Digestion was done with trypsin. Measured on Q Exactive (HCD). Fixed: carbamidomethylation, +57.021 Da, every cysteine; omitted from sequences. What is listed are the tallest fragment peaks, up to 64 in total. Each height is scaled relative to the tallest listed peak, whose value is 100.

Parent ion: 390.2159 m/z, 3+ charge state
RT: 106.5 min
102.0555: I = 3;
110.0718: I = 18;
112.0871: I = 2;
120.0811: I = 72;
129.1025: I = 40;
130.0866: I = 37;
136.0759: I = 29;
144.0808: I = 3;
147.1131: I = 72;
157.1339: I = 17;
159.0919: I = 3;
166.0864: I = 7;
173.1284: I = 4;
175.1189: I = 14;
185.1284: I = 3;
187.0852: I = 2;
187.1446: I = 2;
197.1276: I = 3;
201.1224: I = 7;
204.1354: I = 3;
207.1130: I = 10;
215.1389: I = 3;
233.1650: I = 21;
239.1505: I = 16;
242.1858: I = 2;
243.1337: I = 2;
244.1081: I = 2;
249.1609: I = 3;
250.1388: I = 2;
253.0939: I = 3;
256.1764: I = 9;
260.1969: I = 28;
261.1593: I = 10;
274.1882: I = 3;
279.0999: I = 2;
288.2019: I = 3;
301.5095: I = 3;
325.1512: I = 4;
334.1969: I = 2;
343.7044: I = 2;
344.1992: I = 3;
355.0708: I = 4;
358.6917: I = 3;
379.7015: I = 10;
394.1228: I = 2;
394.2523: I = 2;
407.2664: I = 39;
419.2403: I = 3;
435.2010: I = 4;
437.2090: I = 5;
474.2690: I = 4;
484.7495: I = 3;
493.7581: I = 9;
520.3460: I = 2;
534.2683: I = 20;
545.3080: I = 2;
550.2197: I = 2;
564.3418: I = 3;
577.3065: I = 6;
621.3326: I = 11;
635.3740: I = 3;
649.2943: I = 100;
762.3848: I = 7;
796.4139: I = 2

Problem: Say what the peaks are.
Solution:
mz,ion
147.1131,y1 +K
260.1969,y2 +L
407.2664,y3 +F
204.1354,y3^2
520.3460,y4 +I
635.3740,y5 +D
256.1764,b2 +VR
419.2403,b3 +Y
534.2683,b4 +D
649.2943,b5 +D
325.1512,b5^2
762.3848,b6 +I
129.1025,y1-18
130.0866,y1-17
242.1858,y2-18
239.1505,b2-17
120.0811,b2-17^2
233.1650,int. IF-28
261.1593,int. IF
279.0999,int. YD
394.1228,int. YDD
435.2010,int. RYD
112.0871,imm R-17
136.0759,imm Y

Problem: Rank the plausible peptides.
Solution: VRYDDIFLK
Confidence in the match: high, 99%
Other contenders: none in contention

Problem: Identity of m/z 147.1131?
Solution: The ion y1 gives the peak at m/z 147.1131; it corresponds to the last residue (K), charge 1+.

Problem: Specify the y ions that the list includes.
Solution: y1, y2, y3, y4 and y5.

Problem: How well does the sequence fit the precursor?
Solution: The m/z calculates to 390.2169, so the error is -2.5 ppm.